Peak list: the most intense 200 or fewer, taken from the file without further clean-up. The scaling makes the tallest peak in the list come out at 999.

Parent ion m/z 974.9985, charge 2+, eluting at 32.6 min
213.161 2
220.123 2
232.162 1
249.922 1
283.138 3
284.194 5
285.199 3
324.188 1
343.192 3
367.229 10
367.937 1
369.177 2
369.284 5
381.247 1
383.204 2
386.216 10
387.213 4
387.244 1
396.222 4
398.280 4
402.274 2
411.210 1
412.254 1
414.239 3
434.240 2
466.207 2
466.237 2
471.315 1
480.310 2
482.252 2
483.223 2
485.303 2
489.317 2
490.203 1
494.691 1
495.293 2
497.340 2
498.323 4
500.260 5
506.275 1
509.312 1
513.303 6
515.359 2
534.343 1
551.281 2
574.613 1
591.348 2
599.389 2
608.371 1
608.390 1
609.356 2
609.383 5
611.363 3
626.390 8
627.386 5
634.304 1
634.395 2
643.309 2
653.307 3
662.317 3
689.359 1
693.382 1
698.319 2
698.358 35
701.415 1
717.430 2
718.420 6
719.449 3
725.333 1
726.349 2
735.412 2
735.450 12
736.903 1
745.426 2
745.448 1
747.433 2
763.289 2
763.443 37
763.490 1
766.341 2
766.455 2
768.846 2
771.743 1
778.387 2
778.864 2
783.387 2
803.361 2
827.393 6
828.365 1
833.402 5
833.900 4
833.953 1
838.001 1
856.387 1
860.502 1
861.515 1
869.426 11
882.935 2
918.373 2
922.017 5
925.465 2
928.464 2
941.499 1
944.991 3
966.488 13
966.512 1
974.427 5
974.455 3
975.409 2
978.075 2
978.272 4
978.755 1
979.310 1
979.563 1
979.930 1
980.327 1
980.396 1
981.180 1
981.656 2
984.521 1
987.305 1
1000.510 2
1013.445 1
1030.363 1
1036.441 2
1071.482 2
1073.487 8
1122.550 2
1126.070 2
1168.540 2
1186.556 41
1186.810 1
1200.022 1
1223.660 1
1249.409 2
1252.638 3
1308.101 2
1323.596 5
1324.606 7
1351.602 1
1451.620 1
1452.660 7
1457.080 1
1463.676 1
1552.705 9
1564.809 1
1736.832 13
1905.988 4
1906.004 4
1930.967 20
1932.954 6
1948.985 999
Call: VIALTQHPDFEPTNPNR (0.90)
Elemental formula: C86H133N25O27
Monoisotopic mass: 1947.9803 Da
Intensity explained: 82%
Backbone bonds with an ion: 12 of 16
Assignments:
213.161  b2
284.194  b3
386.216  y3
480.310  b5-18
483.223  y4-17
498.323  b5
500.260  y4
608.371  b6-18
609.356  b6-17
626.390  b6
653.307  y11-18^2
662.317  y11^2
698.358  y6
726.349  y12^2
735.450  a7
745.426  b7-18
763.443  b7
827.393  y7
833.402  y14^2
833.900  y14^2 13C
860.502  b8
925.465  y16^2
966.488  p-17^2
1071.482  y9-18
1168.540  y10-18
1186.556  y10
1323.596  y11
1324.606  y11 13C
1552.705  y13
1736.832  y15
1948.985  p

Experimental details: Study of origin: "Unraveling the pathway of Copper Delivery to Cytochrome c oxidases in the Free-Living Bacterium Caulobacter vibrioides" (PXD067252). This sample is of Caulobacter vibrioides NA1000 origin. The sample: strain: NA1000; material: whole cells. The digestion used trypsin. MS/MS acquired on timsTOF Pro.